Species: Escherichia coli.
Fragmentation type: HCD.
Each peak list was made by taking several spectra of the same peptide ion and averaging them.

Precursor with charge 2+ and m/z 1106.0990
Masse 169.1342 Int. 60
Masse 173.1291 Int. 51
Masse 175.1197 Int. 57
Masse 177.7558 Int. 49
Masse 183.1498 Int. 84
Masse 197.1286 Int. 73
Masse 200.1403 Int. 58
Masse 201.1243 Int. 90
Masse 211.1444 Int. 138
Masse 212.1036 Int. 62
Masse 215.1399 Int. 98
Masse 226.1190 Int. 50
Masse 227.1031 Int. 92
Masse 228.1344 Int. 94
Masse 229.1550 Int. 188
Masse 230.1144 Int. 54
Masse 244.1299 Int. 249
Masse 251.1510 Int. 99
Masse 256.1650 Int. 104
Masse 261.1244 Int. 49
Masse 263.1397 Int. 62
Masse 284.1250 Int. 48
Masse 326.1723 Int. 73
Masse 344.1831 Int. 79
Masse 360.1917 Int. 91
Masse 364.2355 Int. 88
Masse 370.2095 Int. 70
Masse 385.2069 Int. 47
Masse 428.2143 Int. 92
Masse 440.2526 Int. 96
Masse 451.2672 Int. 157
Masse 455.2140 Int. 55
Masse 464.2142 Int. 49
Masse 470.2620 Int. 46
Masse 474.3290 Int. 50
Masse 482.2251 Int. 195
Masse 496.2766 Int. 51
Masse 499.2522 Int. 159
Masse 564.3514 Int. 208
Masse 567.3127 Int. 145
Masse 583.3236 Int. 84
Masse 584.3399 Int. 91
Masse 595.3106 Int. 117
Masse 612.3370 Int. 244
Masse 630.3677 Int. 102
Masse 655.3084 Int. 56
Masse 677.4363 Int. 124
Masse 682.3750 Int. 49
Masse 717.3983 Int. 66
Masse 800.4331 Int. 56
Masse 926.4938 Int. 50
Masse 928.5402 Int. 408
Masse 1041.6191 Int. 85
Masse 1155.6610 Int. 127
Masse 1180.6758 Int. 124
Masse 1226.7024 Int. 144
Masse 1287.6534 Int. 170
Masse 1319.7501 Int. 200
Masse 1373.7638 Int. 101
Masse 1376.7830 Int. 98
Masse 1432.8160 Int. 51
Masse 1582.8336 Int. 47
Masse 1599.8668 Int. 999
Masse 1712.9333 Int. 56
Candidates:
1. AALENLPEFANLPVEELITK: 99%
Molecular formula: C101H163N23O32
Theoretical neutral mass: 2210.1835 Da
Explained intensity: 55%
Bond coverage: 10 of 19
Order taken from the database: A1-L3, P7-E8, P13-E16, L17-K20
Annotated peaks: 1599.8668 [y(14)], 928.5402 [y(8)], 612.3370 [b(6)], 482.2251 [b(5)-NH3], 499.2522 [b(5)], 1226.7024 [y(11)], 211.1444 [internal LP], 1155.6610 [y(10)], 595.3106 [b(6)-NH3], 256.1650 [b(3)], 1373.7638 [y(12)], 215.1399 [internal IT], 228.1344 [internal NL], 428.2143 [internal ALEN], 227.1031 [internal PE], 584.3399 [a(6)], 1041.6191 [y(9)], 183.1498 [internal LP-CO], 197.1286 [internal PV], 326.1723 [internal PVE], 169.1342 [internal PV-CO], 200.1403 [internal NL-CO], 1712.9333 [y(15)], 800.4331 [y(14)²⁺], 455.2140 [internal PVEE], 474.3290 [y(4)], 1582.8336 [y(14)-NH3], 385.2069 [b(4)], 470.2620 [internal LENL]